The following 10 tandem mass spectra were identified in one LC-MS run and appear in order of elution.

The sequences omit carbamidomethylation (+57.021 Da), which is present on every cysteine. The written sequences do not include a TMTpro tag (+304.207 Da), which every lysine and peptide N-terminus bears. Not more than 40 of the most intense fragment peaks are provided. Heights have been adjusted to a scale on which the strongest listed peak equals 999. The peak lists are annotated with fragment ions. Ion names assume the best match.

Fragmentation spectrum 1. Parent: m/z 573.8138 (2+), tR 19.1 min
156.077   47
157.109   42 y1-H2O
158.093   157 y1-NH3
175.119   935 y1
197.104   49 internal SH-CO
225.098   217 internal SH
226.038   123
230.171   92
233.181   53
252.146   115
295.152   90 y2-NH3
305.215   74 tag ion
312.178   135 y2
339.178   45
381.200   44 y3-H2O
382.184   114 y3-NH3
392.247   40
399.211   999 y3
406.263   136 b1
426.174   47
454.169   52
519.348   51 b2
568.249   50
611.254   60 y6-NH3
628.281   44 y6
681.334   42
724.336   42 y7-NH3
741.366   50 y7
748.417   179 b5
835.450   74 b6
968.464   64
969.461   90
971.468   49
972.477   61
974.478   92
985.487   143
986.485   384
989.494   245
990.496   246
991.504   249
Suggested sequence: TLGGDSHR
Chance of being right: 99%
Not ruled out: none
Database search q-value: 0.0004; From protein: A-kinase anchor protein 12 (Akap12, Q5QD51); Protein's organism: Rattus norvegicus

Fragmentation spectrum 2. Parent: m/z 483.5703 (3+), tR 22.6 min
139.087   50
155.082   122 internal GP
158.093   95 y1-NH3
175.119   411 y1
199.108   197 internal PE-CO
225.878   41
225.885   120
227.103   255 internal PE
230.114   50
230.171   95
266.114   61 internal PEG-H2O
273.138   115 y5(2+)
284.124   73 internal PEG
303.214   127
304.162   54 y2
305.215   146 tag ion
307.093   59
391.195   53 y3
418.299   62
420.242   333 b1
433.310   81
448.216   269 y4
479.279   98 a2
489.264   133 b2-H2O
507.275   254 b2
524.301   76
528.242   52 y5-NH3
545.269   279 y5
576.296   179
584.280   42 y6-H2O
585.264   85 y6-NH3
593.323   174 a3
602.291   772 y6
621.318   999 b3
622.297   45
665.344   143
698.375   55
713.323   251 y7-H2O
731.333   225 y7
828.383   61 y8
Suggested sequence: DSNPEGPGSER
Chance of being right: 99%
Not ruled out: none
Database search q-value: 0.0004; From protein: U5 small nuclear ribonucleoprotein TSSC4 (Tssc4, Q5XIB1); Protein's organism: Rattus norvegicus

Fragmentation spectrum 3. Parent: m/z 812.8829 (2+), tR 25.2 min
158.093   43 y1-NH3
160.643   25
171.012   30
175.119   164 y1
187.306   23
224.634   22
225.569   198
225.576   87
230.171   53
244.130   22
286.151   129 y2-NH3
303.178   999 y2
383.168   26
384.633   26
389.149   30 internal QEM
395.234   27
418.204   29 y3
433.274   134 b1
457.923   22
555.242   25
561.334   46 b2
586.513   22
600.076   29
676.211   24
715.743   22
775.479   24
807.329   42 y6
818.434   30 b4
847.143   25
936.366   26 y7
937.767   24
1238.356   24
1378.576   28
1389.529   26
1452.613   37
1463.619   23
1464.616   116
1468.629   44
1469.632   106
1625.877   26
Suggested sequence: QQQEMEEDQR
Chance of being right: 99%
Not ruled out: none
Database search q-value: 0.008; From protein: Focal adhesion kinase 1 (Ptk2, O35346); Protein's organism: Rattus norvegicus

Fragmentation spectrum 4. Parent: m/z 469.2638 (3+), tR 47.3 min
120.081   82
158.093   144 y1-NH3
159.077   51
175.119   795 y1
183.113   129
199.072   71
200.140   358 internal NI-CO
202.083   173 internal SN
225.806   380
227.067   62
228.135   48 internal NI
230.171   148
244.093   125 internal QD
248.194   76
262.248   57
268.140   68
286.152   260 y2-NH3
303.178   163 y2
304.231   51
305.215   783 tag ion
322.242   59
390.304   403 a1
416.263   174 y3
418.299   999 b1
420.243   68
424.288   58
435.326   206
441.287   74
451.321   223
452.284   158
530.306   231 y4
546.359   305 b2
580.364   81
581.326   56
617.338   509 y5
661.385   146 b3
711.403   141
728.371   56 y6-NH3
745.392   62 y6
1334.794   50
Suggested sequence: LQDQSNIQR
Chance of being right: 99%
Not ruled out: none
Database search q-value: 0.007

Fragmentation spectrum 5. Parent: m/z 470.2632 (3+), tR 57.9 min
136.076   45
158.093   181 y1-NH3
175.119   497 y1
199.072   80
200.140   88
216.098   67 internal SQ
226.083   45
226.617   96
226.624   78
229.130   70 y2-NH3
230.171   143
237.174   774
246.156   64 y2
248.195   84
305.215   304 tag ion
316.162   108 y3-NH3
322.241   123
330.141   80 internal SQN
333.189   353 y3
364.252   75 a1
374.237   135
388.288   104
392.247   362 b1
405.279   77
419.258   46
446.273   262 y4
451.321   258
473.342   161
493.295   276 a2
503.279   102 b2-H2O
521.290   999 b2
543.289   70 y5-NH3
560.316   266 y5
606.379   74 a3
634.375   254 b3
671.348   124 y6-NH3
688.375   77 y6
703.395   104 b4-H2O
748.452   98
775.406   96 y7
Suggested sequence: SELSQNISAR
Chance of being right: 99%
Not ruled out: none
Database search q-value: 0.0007

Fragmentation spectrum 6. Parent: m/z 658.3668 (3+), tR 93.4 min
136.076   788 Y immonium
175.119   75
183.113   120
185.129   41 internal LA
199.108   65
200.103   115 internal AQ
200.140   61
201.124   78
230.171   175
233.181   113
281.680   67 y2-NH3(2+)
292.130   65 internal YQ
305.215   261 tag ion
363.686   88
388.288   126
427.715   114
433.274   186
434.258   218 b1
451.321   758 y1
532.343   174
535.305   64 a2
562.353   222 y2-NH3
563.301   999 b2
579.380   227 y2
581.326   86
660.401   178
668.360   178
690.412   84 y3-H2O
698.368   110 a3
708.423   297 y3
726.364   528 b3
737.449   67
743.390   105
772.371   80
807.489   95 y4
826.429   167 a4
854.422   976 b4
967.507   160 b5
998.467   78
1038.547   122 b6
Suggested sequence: EEYQLAQVEQK
Chance of being right: 99%
Not ruled out: none
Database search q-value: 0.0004

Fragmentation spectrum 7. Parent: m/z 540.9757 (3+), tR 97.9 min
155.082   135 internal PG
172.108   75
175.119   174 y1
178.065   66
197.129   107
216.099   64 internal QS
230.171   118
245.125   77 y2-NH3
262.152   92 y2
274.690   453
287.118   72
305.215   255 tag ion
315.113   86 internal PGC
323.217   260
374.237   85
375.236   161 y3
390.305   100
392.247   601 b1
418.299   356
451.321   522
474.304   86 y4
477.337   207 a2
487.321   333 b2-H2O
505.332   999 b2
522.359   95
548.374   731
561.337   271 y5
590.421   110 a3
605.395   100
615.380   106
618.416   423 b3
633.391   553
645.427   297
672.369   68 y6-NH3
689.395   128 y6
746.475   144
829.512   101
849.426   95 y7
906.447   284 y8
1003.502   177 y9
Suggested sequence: SLLPGCQSVISR
Chance of being right: 99%
Not ruled out: none
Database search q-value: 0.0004; From protein: Persulfide dioxygenase ETHE1, mitochondrial (Ethe1, A6J903); Protein's organism: Rattus norvegicus

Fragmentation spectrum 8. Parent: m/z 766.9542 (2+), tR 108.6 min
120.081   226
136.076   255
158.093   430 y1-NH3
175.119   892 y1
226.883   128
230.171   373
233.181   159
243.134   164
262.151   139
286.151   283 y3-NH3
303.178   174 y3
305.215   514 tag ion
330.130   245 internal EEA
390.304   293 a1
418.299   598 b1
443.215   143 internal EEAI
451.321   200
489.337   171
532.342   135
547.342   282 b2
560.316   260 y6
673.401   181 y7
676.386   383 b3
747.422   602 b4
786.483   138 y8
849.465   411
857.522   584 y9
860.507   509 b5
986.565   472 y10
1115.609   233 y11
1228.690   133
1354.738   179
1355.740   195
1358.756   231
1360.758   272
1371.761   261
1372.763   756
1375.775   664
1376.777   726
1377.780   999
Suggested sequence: LEEAILGSIGAR
Chance of being right: 99%
Not ruled out: none
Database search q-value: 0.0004

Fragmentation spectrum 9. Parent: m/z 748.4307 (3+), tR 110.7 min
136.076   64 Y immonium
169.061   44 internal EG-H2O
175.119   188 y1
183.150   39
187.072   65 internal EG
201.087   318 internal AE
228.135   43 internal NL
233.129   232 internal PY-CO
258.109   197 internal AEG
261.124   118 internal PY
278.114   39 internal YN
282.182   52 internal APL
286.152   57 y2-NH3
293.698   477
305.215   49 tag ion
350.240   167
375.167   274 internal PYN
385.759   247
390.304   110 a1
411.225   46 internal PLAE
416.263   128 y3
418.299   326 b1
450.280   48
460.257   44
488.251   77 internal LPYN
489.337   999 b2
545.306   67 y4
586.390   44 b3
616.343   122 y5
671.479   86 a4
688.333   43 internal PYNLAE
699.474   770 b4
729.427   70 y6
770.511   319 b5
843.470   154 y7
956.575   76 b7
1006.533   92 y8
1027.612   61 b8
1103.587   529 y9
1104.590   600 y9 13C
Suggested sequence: IAPLAEGALPYNLAELQR
Chance of being right: 99%
Not ruled out: none
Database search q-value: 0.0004; From protein: Electrogenic aspartate/glutamate antiporter SLC25A12, mitochondrial (Slc25a12, F1LX07); Protein's organism: Rattus norvegicus

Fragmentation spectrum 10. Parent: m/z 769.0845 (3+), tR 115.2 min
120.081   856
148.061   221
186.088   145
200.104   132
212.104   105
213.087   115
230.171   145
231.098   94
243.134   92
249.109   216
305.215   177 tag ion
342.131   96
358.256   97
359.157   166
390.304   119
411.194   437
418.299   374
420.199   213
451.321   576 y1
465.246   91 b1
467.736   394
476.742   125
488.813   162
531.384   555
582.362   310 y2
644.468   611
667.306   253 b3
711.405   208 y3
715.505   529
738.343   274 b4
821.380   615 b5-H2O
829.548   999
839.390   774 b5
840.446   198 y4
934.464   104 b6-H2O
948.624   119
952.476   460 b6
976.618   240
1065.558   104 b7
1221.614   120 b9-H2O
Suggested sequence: CSDATLLSSLLEEMK
Chance of being right: 99%
Not ruled out: none
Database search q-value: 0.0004; From protein: AP-3 complex subunit delta-1 (Ap3d1, F7F0K5); Protein's organism: Rattus norvegicus

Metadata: The sample is from Rattus norvegicus. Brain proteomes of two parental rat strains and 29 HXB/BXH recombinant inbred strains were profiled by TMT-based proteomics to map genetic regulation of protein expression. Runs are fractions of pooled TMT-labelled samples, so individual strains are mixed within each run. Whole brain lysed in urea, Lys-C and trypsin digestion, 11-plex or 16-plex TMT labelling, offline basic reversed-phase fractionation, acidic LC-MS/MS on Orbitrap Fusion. Digestion of the proteins employed trypsin. Peptides were fragmented with HCD and the spectra were recorded on Orbitrap Fusion.